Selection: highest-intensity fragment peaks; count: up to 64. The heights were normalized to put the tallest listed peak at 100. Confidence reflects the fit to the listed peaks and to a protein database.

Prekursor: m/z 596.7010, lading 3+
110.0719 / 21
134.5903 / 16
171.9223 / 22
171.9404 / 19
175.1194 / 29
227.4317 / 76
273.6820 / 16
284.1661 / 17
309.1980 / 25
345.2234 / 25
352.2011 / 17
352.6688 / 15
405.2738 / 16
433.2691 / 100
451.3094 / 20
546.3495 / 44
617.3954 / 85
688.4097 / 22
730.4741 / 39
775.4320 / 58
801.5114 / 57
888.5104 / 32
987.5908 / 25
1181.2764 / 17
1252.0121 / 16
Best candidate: [iTRAQ8plex]-QIALAVLSTELAVR, secure, 99%
Modified residues: an iTRAQ 8-plex tag on the N-terminus; Monoisotopic mass: 1787.0823 Da; Share of listed intensity explained: 64%; Bond coverage: 10 of 13; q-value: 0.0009; Measured neutral mass: 1787.081 Da
Annotation:
| m/z | ion |
|---|---|
| 175.1194 | y1 |
| 345.2234 | y3 |
| 405.2738 | a1 |
| 433.2691 | b1 |
| 546.3495 | b2 |
| 617.3954 | b3 |
| 688.4097 | y6 |
| 730.4741 | b4 |
| 775.4320 | y7 |
| 801.5114 | b5 |
| 888.5104 | y8 |
| 987.5908 | y9 |

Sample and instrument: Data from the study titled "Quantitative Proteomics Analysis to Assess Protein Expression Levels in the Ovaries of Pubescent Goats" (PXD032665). The sample derives from Capra hircus. enzyme=trypsin. Spectra were acquired on Q Exactive HF.